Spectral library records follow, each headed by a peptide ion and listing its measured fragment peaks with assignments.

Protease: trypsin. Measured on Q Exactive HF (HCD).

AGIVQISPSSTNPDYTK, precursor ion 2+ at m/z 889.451
213.089;6.1 [int. PD], 214.154;23.1 [a3], 228.133;45.4 [int. VQ], 242.150;99.3 [b3]
252.460;5.5, 313.224;19.5 [a4], 341.218;52.9 [b4], 353.180;11.4
438.272;8.4, 441.281;9.6 [a5], 466.264;6.6, 469.277;25.5 [b5]
526.250;7.2 [y4], 554.369;10.3 [a6], 582.361;21.6 [b6], 623.306;40.9 [y5]
687.831;6.4, 737.336;7.0, 786.327;7.4, 1109.519;91.3 [y10]
1196.544;100.0 [y11], 1198.539;20.7, 1309.629;55.1 [y12], 1420.656;8.8 [y13-NH3]
Match probability: 0.99

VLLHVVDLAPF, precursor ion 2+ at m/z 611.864
101.060;1.6, 102.055;3.6, 110.071;8.1 [immonium H], 120.081;8.3 [immonium F]
124.081;1.6, 129.102;4.9, 130.050;2.3, 133.086;19.3
135.080;2.1, 136.076;2.3, 141.102;1.5, 148.060;8.1
149.045;2.0, 166.086;2.2 [y1], 169.133;1.4, 173.129;1.3
177.112;4.8, 179.106;2.0, 183.149;2.0, 185.164;1.5 [a2]
191.106;5.2, 197.037;4.9, 197.129;1.2, 201.086;1.5
201.124;1.4, 213.087;1.4, 213.159;1.3 [b2], 219.097;2.1
221.084;4.1, 239.094;4.1, 263.139;100.0 [y2], 281.052;1.2
285.010;2.1, 293.138;4.6, 299.061;3.8, 323.149;4.4
334.173;1.3 [y3], 340.185;1.6, 341.158;19.3, 350.215;1.6
355.069;16.1, 356.070;19.4, 357.068;10.4, 358.066;1.3
371.171;6.7, 383.194;1.5, 435.306;4.8 [a4], 441.177;2.1
449.287;1.4 [int. LHVV], 451.230;1.8 [int. HVVD], 463.303;13.6 [b4], 511.254;1.4
534.375;1.6 [a5], 562.371;10.7 [b5], 593.259;10.6, 635.347;2.0
661.434;5.9 [b6], 748.424;1.4, 776.468;17.1 [b7], 791.483;1.5
847.503;2.3, 861.519;4.8, 889.550;9.1 [b8], 960.583;7.8 [b9]
Match probability: 0.99

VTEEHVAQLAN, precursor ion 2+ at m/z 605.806
101.071;8.6 [immonium Q], 102.055;6.4 [immonium E], 110.071;8.8 [immonium H], 120.081;10.6
129.102;32.7, 130.086;6.5, 133.061;100.0 [y1], 136.075;10.4
141.611;6.2, 147.112;8.2, 173.129;8.5 [a2], 174.160;11.6
175.119;6.1, 185.129;7.3 [int. LA], 187.071;20.2 [y2-NH3], 201.123;7.8 [b2]
204.097;32.3 [y2], 217.082;10.5, 221.084;19.5, 225.042;28.9
239.096;12.7, 295.104;8.1, 299.061;6.9, 447.719;6.6 [b8(2+)]
475.263;6.6, 481.752;7.3, 534.229;9.2, 596.264;11.7 [b5]
695.332;31.9 [b6], 766.373;26.9 [b7], 866.426;9.0, 894.431;66.7 [b8]
1007.513;12.1 [b9], 1008.502;12.7
Match probability: 0.99

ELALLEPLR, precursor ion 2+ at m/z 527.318
101.071;26.7, 102.055;13.0 [a1], 110.071;16.5, 115.051;12.2
120.081;29.2, 129.102;30.0, 130.086;9.3, 136.076;57.0
141.091;11.8, 143.118;9.2, 147.113;28.0, 157.133;29.4 [int. LA-CO]
173.128;15.8, 175.119;30.4 [y1], 185.128;16.7 [int. LA], 199.181;14.8 [int. LL-CO]
215.139;90.1 [a2], 227.175;9.1 [int. LL], 229.117;13.5, 235.119;11.2
243.111;11.9, 243.134;80.5 [b2], 254.150;14.9, 268.166;10.2
296.160;15.6 [b3-H2O], 314.173;55.4 [b3], 359.262;9.4, 385.254;40.8 [y3]
414.196;11.2, 447.275;10.3, 514.298;40.4 [y4], 614.326;18.1
627.381;71.5 [y5], 692.439;36.0, 740.462;45.9 [y6], 811.504;100.0 [y7]
Match probability: 0.99

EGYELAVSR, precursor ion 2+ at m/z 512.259
102.055;11.0 [a1], 104.053;10.0, 110.072;7.5, 120.081;18.1
129.102;27.4, 130.065;4.6, 130.086;4.9, 136.076;100.0 [immonium Y]
141.066;2.2, 147.113;8.0, 157.061;5.6, 158.092;2.1 [y1-NH3]
169.061;9.5 [b2-H2O], 169.133;4.3, 170.045;5.9, 175.119;11.9 [y1]
182.128;4.3, 185.093;2.2, 185.128;4.1 [int. LA], 185.164;2.1
186.087;2.4, 187.071;17.5 [b2], 187.086;2.5, 193.097;5.0
201.123;4.7, 203.102;5.1, 204.098;8.2, 204.135;2.5
233.095;5.5, 237.123;6.0, 245.125;2.1 [y2-NH3], 249.160;15.1
261.091;2.6, 261.156;6.6, 262.150;15.4 [y2], 265.118;2.4 [int. YE-CO]
270.124;8.4, 283.104;5.2, 288.135;4.8, 293.114;15.5 [int. YE]
298.118;2.1, 304.130;9.1, 307.165;2.6, 332.124;8.4 [b3-H2O]
341.220;3.5, 350.135;4.4 [b3], 361.219;15.6 [y3], 432.256;45.7 [y4]
438.268;7.9, 461.166;10.1 [b4-H2O], 479.226;5.8, 514.300;13.3
545.341;38.6 [y5], 586.324;3.6, 590.257;2.3, 608.272;11.0
656.369;6.5 [y6-H2O], 674.380;16.9 [y6], 688.261;2.2, 707.340;10.1
708.330;2.1, 737.387;2.6, 837.441;2.1 [y7], 868.414;2.2
Match probability: 0.99